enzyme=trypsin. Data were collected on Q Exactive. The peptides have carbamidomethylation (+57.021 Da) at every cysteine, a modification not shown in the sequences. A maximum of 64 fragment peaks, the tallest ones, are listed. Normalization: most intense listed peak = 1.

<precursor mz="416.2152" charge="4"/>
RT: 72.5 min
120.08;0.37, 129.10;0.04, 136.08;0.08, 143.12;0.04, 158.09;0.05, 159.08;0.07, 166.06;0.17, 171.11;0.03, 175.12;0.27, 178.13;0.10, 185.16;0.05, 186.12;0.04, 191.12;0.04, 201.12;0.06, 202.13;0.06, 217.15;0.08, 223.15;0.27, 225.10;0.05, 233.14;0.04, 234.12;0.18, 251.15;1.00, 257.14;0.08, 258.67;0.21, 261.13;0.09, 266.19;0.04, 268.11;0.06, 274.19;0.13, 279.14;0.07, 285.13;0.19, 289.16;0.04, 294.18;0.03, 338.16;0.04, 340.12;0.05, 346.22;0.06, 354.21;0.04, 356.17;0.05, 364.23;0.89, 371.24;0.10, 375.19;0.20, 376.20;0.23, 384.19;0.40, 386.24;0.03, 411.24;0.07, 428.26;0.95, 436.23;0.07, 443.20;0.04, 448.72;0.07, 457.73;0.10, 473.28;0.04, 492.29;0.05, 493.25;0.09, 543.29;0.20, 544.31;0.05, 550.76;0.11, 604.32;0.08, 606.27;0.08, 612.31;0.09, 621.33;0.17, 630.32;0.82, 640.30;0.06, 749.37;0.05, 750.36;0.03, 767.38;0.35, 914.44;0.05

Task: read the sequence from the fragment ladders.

Precursor (4+) at m/z 416.2152: neutral mass 1660.832 Da.

Take water plus a proton (19.018) as the start and read the y series from the C-terminus:
y1 175.12: +156.10 = R
y2 274.19: +99.07 = V
y3 371.24: +97.05 = P
y4 428.26: +57.02 = G
y5 543.29: +115.03 = D
y6 630.32: +87.03 = S
y7 767.38: +137.06 = H
y8 914.44: +147.06 = F
Mass difference, last y ion to MH+: 747.40 = a gap (residues unknown)

The b ions, taken from the N-terminus, build up from a proton (1.007):
b2 251.15: +250.14 = possibly H + L/I (order not shown)
b3 364.23: +113.08 = L/I

Given the precursor mass, the b ion at 364.23 and the y ion at 914.44 break bonds that are 384.18 apart: a gap (residues unknown)

These steps get as far as {250.14}L{384.18}FHSDGPVR, leaving the gaps open. L is written for L/I.

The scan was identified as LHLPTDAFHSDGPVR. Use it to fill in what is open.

- LH: calculated 250.143, observed 250.14
- PTDA: calculated 384.164, observed 384.18
Its calculated mass is 1660.832 Da, and the precursor gives 1660.832.

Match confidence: 0.99
Peaks accounted for: imm F (120.08), y1-NH3 (158.09), y1 (175.12), y3^2 (186.12), a2 (223.15), int(HS) (225.10), b2-H2O (233.14), b2 (251.15), int(FH-CO) (257.14), y2 (274.19), int(FH) (285.13), int(HSD) (340.12), b3-H2O (346.22), y3-NH3 (354.21), int(AFH) (356.17), b3 (364.23), y3 (371.24), y7-H2O^2 (375.19), y7^2 (384.19), y4-NH3 (411.24), y4 (428.26), int(AFHS) (443.20), y8-H2O^2 (448.72), y8^2 (457.73), y9^2 (493.25), y5 (543.29), y10^2 (550.76), y6-H2O (612.31), y6 (630.32), y7-H2O (749.37), y7 (767.38), y8 (914.44)